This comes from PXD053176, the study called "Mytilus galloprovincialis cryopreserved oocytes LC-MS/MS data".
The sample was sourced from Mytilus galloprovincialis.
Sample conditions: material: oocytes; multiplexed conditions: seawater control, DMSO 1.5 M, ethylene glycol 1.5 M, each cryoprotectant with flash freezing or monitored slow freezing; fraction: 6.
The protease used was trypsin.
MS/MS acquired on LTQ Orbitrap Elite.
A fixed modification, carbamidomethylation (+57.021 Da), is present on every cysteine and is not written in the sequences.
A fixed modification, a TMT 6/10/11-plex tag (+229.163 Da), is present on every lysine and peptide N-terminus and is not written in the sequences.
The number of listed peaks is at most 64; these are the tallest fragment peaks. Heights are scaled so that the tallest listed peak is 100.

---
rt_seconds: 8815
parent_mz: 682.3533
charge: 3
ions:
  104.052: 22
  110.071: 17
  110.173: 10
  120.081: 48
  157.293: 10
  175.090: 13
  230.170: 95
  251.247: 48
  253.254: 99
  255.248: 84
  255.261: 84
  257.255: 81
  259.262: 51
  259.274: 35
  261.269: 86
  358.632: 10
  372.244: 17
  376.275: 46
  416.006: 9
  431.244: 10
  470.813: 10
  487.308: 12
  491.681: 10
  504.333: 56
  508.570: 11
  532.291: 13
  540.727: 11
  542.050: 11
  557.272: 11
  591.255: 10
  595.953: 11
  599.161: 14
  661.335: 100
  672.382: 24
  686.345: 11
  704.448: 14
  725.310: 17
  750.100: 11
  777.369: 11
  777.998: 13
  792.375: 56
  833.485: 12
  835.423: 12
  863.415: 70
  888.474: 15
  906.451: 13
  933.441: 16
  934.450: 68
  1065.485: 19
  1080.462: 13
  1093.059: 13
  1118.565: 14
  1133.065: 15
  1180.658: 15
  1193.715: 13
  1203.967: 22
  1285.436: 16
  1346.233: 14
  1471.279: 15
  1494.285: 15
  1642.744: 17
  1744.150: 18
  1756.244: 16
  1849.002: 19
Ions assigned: 376.275: y1 +K, 504.333: y2 +Q, 704.448: y4 +SI, 833.485: y5 +E, 431.244: b2 +SN, 532.291: b3 +T, 661.335: b4 +E, 792.375: b5 +M, 863.415: b6 +A, 934.450: b7 +A, 1065.485: b8 +M, 487.308: y2-NH3, 906.451: a7, 104.052: immonium M, 120.081: immonium F, 230.170: intact tag
ID: SNTEMAAMFESIQK (confidence 0.99)
PTMs: only the fixed ones | Molecular formula: C82[13C]8H147N19[15N]2O28S2 | Calculated monoisotopic mass: 2044.0375 Da | Precursor mass error: +0.3 ppm | Intensity explained: 37% | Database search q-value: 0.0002 | Residues whose order the peaks leave open: S1-N2, S11-I12